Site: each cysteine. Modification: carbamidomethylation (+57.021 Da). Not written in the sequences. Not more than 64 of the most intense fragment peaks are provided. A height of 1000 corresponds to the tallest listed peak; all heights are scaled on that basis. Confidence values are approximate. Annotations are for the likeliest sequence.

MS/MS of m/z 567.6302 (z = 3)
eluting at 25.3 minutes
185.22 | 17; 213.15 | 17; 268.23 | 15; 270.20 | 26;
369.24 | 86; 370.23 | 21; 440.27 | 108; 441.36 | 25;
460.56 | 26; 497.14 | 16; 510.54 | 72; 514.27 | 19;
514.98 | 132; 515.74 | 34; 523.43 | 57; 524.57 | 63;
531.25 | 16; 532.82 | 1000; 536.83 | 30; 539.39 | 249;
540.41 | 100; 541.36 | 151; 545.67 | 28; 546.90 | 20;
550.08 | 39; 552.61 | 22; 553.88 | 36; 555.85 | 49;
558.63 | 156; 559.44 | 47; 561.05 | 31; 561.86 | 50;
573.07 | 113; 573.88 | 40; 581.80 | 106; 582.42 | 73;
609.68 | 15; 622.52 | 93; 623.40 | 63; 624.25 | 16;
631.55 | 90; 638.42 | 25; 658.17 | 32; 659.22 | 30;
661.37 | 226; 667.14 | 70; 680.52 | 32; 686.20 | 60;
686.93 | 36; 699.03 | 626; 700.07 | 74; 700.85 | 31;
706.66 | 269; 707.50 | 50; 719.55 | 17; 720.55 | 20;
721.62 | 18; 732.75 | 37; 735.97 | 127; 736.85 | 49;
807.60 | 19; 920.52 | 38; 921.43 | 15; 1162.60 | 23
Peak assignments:
369.24 y3+
440.27 y4+
539.39 y5+
270.20 y5++
638.42 y6+
541.36 y10++
1162.60 b10+
581.80 b10++
631.55 b11++
667.14 b12++
573.07 b10-H2O++
622.52 b11-H2O++
706.66 b13-H2O++
561.86 prec-H2O+++
441.36 y4+ M+1
540.41 y5+ M+1
Sequences that fit: {"YFAHTLN[Deamidated]NTVVAPPR": "25%", "YFAHTLNN[Deamidated]TVVAPPR": "20%"}
Localization is not certain.
Neutral mass: 1699.869 Da

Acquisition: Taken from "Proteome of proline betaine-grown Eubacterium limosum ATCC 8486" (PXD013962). The sample is from Eubacterium limosum. Proteins were subjected to digestion with trypsin. Data acquired on Orbitrap Fusion. Fragment m/z values are accurate only to about 0.5.